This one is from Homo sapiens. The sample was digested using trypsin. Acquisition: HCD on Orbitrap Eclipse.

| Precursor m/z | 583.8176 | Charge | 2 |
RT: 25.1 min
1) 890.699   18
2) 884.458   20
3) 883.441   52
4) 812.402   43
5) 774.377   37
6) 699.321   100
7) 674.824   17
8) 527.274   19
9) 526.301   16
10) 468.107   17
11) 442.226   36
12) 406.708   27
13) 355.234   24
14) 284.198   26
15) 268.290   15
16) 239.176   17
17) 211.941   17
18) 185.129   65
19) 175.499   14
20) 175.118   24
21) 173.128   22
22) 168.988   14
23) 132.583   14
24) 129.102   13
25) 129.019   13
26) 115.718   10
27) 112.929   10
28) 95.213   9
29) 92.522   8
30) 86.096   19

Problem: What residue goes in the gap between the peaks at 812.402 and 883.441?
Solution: Gap: 71.039 | Match: alanine (A) | Residue mass: 71.037

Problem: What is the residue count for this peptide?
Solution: 11 residues.

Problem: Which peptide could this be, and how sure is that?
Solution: IAVALGENHSR
Reliability: near certain

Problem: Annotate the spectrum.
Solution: 699.32 -> y6, 185.13 -> b2, 883.44 -> y8, 812.40 -> y7, 442.23 -> y8++, 406.71 -> y7++, 284.20 -> b3, 355.23 -> b4, 175.12 -> y1, 527.27 -> y10++, 86.10 -> imm L/I

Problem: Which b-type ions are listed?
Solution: b2, b3 and b4.